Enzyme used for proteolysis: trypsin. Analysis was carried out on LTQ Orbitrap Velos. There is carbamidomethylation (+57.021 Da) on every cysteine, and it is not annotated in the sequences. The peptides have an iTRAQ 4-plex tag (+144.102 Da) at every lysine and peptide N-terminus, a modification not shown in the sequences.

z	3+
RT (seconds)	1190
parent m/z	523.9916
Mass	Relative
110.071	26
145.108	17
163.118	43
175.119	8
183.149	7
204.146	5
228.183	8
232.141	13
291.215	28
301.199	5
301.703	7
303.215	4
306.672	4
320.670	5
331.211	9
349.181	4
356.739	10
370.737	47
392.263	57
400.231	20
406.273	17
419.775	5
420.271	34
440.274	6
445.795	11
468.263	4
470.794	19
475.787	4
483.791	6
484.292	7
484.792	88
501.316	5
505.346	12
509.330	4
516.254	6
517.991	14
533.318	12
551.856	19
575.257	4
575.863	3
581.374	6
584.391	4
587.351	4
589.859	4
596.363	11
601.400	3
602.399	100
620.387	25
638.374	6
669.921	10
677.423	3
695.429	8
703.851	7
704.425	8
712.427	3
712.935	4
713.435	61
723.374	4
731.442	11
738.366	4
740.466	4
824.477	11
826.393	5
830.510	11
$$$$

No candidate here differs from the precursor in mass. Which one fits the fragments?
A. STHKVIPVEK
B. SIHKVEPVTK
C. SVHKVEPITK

C, sequence SVHKVEPITK. Matched b and y ion counts: 5 for A, 5 for B and 18 for C.

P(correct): 0.99
Explained peaks: 110.071 (imm. H), 145.108 (whole tag), 204.146 (a1), 232.141 (b1), 291.215 (y1), 301.703 (y4 2+), 303.215 (a2), 331.211 (b2), 370.737 (b4 2+), 392.263 (y2), 420.271 (b5 2+), 440.274 (a3), 475.787 (b6-H2O 2+), 484.792 (b6 2+), 501.316 (internal KVE), 505.346 (y3), 509.330 (internal VHK), 517.991 (precursor-H2O 3+), 533.318 (b7 2+), 551.856 (y7 2+), 584.391 (y4-H2O), 589.859 (b8 2+), 602.399 (y4), 620.387 (y8 2+), 638.374 (internal HKVE), 669.921 (y9 2+), 713.435 (y5-H2O), 731.442 (y5), 740.466 (b4), 830.510 (y6)